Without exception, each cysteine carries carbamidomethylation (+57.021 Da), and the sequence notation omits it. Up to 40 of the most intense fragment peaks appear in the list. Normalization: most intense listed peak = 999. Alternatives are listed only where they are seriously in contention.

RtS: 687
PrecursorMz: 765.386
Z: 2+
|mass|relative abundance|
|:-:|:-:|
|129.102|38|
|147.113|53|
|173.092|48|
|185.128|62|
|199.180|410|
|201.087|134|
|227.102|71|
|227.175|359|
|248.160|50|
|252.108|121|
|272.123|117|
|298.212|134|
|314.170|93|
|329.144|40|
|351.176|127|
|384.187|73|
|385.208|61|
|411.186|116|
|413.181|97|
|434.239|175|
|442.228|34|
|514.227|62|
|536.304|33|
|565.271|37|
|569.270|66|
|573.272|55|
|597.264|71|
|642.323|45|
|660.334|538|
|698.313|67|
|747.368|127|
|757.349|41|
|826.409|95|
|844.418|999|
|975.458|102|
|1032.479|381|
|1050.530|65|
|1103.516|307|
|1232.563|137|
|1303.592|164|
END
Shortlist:
1. LLAEAGMPSPEWTK (prob. 0.99)
Molecular formula: C69H108N16O21S
Calculated monoisotopic mass: 1528.7596 Da
Explained intensity: 89%
Backbone bonds with an ion: 11 of 13
Observed mass: 1528.757 Da
Interpreted peaks: {"147.113": "y1", "248.160": "y2", "434.239": "y3", "660.334": "y5", "747.368": "y6", "844.418": "y7", "975.458": "y8", "1032.479": "y9", "1103.516": "y10", "1232.563": "y11", "1303.592": "y12", "227.175": "b2", "298.212": "b3", "129.102": "y1-H2O", "642.323": "y5-H2O", "826.409": "y7-H2O", "199.180": "a2", "173.092": "internal AE-CO", "185.128": "internal LA", "201.087": "internal AE", "227.102": "internal PE", "272.123": "internal AEA", "314.170": "internal LAE", "329.144": "internal AEAG", "385.208": "internal LAEA", "411.186": "internal PSPE", "413.181": "internal PEW", "514.227": "internal PEWT", "597.264": "internal PSPEW", "698.313": "internal PSPEWT"}

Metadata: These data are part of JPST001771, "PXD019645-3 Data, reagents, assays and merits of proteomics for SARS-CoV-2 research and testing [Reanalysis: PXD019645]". Recorded for this sample: material: cells. Proteins were proteolysed with trypsin. The measurements were made on Orbitrap Fusion Lumos.